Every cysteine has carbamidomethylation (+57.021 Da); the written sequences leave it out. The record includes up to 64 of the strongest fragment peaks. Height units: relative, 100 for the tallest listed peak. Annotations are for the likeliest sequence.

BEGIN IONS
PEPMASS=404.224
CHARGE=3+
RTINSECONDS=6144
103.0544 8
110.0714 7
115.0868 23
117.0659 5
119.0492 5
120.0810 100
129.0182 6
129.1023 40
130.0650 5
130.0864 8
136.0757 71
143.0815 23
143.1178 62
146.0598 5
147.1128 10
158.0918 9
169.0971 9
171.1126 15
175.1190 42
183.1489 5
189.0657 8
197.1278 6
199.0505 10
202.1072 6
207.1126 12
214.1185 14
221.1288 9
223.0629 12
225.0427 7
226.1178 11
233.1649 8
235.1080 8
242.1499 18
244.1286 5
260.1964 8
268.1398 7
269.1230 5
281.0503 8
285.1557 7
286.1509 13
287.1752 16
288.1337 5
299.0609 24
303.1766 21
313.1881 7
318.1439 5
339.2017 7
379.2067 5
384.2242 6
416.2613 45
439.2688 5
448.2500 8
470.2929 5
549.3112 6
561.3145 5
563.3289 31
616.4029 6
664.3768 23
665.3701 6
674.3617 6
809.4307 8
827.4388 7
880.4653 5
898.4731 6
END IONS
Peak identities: y1 at 175.1190 | y2 at 303.1766 | y3 at 416.2613 | y4 at 563.3289 | y5 at 664.3768 | y6 at 827.4388 | y7 at 898.4731 | b2 at 171.1126 | b3 at 242.1499 | b4 at 313.1881 | b5 at 384.2242 | y1-NH3 at 158.0918 | y2-NH3 at 286.1509 | y6-H2O at 809.4307 | y7-H2O at 880.4653 | a2 at 143.1178 | AA-CO internal at 115.0868 | AA internal at 143.0815 | AY-CO internal at 207.1126 | AAA internal at 214.1185 | AY internal at 235.1080 | immonium F at 120.0810 | immonium Y at 136.0757
Call: AVAAAYTFLQR [99%]
Modifications: none
Elemental formula: C56H87N15O15
Calculated monoisotopic mass: 1209.6506 Da
Matched intensity: 63%
Backbone bonds with an ion: 9 of 10

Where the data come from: The sample analysed here came from Homo sapiens. Proteome profiling of primary human dermal fibroblasts and endothelial cells stimulated with interleukin 1-beta, fractionated into secreted, cytoplasmic and nuclear proteins, to define cell type-specific inflammatory signatures. This dataset holds the nuclear protein fraction of stimulated fibroblasts only. The sample: material: fibroblast cells; treatment: interleukin 1-beta; extract: nuclear protein fraction; method: data-dependent LC-MS/MS, Q Exactive, label-free. The peptides result from digestion with trypsin. Fragment ions were generated by HCD.